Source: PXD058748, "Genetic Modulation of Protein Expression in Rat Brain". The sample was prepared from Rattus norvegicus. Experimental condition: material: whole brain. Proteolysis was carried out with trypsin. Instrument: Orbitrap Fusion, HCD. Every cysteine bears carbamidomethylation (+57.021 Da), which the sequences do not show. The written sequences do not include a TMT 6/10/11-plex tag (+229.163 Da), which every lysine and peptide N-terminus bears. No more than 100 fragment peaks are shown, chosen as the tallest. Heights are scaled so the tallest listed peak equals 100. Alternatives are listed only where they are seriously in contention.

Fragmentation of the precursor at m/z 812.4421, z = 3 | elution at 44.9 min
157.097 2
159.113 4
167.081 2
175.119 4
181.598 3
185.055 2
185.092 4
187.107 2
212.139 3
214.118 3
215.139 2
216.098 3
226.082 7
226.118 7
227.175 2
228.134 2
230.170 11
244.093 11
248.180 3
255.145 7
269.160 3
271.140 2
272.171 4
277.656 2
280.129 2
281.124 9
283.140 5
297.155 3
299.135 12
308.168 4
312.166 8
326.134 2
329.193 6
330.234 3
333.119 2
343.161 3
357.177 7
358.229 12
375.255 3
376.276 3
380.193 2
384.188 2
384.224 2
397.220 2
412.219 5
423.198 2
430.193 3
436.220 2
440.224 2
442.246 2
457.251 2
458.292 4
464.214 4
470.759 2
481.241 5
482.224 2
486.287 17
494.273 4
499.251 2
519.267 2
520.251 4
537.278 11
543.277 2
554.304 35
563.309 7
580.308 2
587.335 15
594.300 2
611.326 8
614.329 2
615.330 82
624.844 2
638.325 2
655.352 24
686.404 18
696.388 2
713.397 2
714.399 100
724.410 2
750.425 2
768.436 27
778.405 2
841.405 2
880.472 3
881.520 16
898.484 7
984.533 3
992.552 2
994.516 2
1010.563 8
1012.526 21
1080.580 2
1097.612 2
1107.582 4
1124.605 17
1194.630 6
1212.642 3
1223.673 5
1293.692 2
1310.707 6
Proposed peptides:
#1 QQEVPSNLSVNELLTPQGPR - 0.99
Formula: C102[13C]4H176N29[15N]O35
Calculated monoisotopic mass: 2434.3019 Da
Precursor mass error: +1.1 ppm
Share of listed intensity explained: 85%
Protein match: non-specific serine/threonine protein kinase (Araf, A6JZR8)
Protein positions: 204-223
Organism: Rattus norvegicus
Observed mass: 2434.304 Da
Order not fixed by the main ion series: P5-S6
Peak annotations: [(714.40, "b_4"), (615.33, "b_3"), (554.30, "y_5"), (768.44, "y_7"), (655.35, "y_6"), (1012.53, "b_7"), (686.40, "a_4"), (1124.61, "y_10"), (486.29, "b_2"), (881.52, "y_8"), (587.34, "a_3"), (299.14, "internal-PSN"), (358.23, "b_1"), (244.09, "internal-NE"), (537.28, "y_5-NH3"), (230.17, "tag ion"), (281.12, "internal-PSN-H2O"), (1010.56, "y_9"), (312.17, "y_3-NH3"), (255.15, "y_2-NH3"), (898.48, "b_6"), (226.12, "internal-PQ"), (226.08, "internal-NE-H2O"), (357.18, "internal-QEV"), (1194.63, "b_9-H2O"), (1310.71, "y_12"), (329.19, "y_3"), (283.14, "internal-PQG"), (1223.67, "y_11"), (412.22, "internal-PSNL"), (159.11, "internal-SV-CO"), (272.17, "y_2"), (175.12, "y_1"), (185.09, "internal-PS"), (458.29, "a_2"), (1212.64, "b_9"), (216.10, "internal-NE-CO"), (343.16, "internal-VNE"), (880.47, "b_6-H2O"), (214.12, "internal-VN"), (330.23, "a_1"), (984.53, "a_7"), (430.19, "internal-SVNE"), (992.55, "y_9-H2O"), (277.66, "y_5^2"), (638.33, "y_6-NH3"), (157.10, "internal-PS-CO"), (215.14, "internal-LT"), (167.08, "internal-PS-H2O"), (499.25, "internal-PSNLS"), (994.52, "b_7-H2O"), (384.19, "internal-TPQG"), (457.25, "y_4"), (187.11, "internal-SV"), (1293.69, "b_10-H2O"), (750.43, "y_7-H2O"), (696.39, "b_4-H2O"), (380.19, "internal-PQGP"), (440.22, "y_4-NH3"), (228.13, "internal-NL"), (227.18, "internal-LL")]